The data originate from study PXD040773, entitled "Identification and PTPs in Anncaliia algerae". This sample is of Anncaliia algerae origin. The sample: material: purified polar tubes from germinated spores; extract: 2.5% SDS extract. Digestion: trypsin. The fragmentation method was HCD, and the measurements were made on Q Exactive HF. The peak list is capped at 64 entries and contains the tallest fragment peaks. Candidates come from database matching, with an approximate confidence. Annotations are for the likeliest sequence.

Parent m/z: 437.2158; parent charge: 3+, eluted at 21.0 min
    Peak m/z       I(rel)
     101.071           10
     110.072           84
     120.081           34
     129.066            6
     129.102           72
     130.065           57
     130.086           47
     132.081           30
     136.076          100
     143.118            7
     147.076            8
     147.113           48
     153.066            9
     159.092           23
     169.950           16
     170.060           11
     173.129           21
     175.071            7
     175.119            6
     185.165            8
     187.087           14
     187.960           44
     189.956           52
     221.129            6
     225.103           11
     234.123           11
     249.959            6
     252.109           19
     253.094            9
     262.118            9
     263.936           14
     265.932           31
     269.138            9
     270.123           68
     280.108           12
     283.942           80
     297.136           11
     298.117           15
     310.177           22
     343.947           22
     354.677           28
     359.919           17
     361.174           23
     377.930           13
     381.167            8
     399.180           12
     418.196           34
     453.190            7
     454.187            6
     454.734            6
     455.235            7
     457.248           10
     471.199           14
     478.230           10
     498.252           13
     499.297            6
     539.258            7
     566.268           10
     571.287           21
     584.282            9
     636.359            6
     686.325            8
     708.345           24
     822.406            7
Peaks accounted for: 147.113 (y1 +K), 310.177 (y2 +Y), 457.248 (y3 +F), 571.287 (y4 +N), 708.345 (y5 +H), 354.677 (y5 2+), 454.734 (y7 2+ +SI), 498.252 (y8 2+ +S), 129.102 (y1-H2O), 130.086 (y1-NH3), 147.076 (y2-NH3 2+), 297.136 (b2-H2O), 298.117 (b2-NH3), 471.199 (b4-H2O), 584.282 (b5-H2O), 361.174 (b6-H2O 2+), 418.196 (b7-H2O 2+), 101.071 (a1), 175.071 (SS internal), 234.123 (NF-CO internal), 252.109 (HN internal), 262.118 (NF internal), 399.180 (HNF internal), 110.072 (imm(H)), 120.081 (imm(F)), 136.076 (imm(Y)), 159.092 (imm(W)), 455.235 (y7 2+ M+1)
Best match: QWSSIHNFYK [0.99]
Formula: C62H84N16O16
Calculated monoisotopic mass: 1308.6251 Da
Mass error: +0.3 ppm
Backbone bonds with an ion: 7 of 9
Protein: Uncharacterized protein (H312_02261, A0A059F030)
Protein's organism: Anncaliia algerae
Order taken from the database: Q1-W2, S4-I5